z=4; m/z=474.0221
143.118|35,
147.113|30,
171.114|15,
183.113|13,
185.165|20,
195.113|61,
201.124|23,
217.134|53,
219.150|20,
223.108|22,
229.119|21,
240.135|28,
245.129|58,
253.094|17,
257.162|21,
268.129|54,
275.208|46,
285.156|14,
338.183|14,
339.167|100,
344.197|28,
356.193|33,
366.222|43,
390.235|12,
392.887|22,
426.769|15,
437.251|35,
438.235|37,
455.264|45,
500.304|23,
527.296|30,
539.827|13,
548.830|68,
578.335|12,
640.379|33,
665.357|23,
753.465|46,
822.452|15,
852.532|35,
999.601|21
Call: no confident match

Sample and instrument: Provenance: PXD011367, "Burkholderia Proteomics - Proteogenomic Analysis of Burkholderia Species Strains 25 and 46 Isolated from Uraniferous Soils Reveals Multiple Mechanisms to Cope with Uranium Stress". Sample from Burkholderia sp. H5.7(2011). Sample details: strain: SRS-46; genome: SAMN08567954; material: cells; treatment: untreated (no uranium); dose: 0 µM uranium; time: 1 day; medium: 4 M medium with 0.04% yeast extract. Proteolytic enzyme: trypsin. Note that the instrument was Q Exactive.